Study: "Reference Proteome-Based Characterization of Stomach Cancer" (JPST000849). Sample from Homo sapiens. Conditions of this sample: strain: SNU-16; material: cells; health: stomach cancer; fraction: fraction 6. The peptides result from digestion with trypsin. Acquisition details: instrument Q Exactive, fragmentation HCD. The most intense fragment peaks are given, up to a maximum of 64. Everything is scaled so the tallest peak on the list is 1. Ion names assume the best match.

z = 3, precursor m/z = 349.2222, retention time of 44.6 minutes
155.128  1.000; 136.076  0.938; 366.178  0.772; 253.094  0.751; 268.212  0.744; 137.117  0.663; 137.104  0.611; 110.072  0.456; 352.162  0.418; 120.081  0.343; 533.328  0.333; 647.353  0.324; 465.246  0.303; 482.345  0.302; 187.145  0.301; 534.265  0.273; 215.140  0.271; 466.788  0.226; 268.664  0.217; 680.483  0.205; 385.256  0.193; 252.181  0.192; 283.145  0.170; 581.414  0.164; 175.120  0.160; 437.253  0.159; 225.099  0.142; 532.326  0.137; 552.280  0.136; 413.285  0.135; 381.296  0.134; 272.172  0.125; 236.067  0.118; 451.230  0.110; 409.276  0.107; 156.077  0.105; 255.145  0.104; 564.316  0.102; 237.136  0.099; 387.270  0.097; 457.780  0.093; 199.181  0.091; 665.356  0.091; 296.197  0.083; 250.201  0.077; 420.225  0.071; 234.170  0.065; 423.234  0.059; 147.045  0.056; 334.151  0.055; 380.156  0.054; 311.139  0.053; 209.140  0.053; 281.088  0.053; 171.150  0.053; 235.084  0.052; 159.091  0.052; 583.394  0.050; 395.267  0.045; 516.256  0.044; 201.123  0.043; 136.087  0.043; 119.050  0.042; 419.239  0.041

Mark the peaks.
y1	155.128
y2	268.212
y3	381.296
y4	482.345
y5	581.414
y6	680.483
y7^2	409.276
y8^2	466.788
b3	366.178
b4	465.246
b5	564.316
y1-H2O	137.117
y2-H2O	250.201
y8-H2O^2	457.780
b6-H2O	647.353
a2	201.123
a4	437.253
internal-DHV	352.162
internal-DHVV	451.230
immonium H	110.072

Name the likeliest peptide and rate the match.
LDHVVTIIK[Label:13C(6)15N(2)] - firm